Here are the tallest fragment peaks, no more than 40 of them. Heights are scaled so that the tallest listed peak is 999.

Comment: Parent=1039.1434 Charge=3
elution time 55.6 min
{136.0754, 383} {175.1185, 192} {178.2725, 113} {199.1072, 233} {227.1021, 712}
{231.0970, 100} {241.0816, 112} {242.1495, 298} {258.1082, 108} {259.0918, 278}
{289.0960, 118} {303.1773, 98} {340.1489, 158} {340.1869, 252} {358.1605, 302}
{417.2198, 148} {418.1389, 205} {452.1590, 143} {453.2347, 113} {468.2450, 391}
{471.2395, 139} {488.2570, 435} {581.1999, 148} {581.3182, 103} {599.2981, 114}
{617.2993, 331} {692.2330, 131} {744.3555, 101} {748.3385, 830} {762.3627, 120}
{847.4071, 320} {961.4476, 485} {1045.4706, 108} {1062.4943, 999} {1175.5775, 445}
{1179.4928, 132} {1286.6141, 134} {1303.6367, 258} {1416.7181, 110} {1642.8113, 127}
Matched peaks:
| m/z | ion |
|---|---|
| 175.1185 | y1 +R |
| 303.1773 | y2 +Q |
| 417.2198 | y3 +N |
| 488.2570 | y4 +A |
| 617.2993 | y5 +E |
| 748.3385 | y6 +M |
| 847.4071 | y7 +V |
| 961.4476 | y8 +N |
| 1062.4943 | y9 +T |
| 1175.5775 | y10 +I |
| 1303.6367 | y11 +Q |
| 1416.7181 | y12 +L |
| 1642.8113 | y14 +PE |
| 259.0918 | b2 +EE |
| 358.1605 | b3 +V |
| 471.2395 | b4 +L |
| 599.2981 | b5 +Q |
| 762.3627 | b6 +Y |
| 1179.4928 | b9 +C[Carbamidomethyl]QE |
| 1045.4706 | y9-NH3 |
| 1286.6141 | y11-NH3 |
| 241.0816 | b2-H2O |
| 340.1489 | b3-H2O |
| 453.2347 | b4-H2O |
| 744.3555 | b6-H2O |
| 231.0970 | a2 |
| 199.1072 | internal PE-CO |
| 227.1021 | internal PE |
| 242.1495 | internal LQ |
| 258.1082 | internal QE |
| 289.0960 | internal C[Carbamidomethyl]Q |
| 340.1869 | internal PEL |
| 418.1389 | internal C[Carbamidomethyl]QE |
| 452.1590 | internal QYC[Carbamidomethyl] |
| 468.2450 | internal PELQ |
| 581.1999 | internal YC[Carbamidomethyl]QE |
| 136.0754 | imm. Y |
Leading candidate: EEVLQYC[Carbamidomethyl]QEMYPELQITNVMEANQR (firm, 99%)
PTMs: carbamidomethylation on C7
Formula: C132H207N35O46S3
Monoisotopic mass: 3114.4097 Da
Precursor error: -0.4 ppm
Matched intensity: 97%
Bonds covered: 19 of 24
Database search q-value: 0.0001
Species: Homo sapiens
Observed mass: 3114.408 Da
Residues whose order the peaks leave open: C7-E9, M10-Y11, P12-E13

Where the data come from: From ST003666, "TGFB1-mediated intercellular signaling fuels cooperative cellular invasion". Species sampled: Homo sapiens. Recorded for this sample: material: conditioned medium; strain: leader subpopulation. Enzyme used for proteolysis: trypsin. The peptide ions were fragmented by HCD; the mass spectrometer was Thermo Orbitrap Fusion Lumos Tribrid.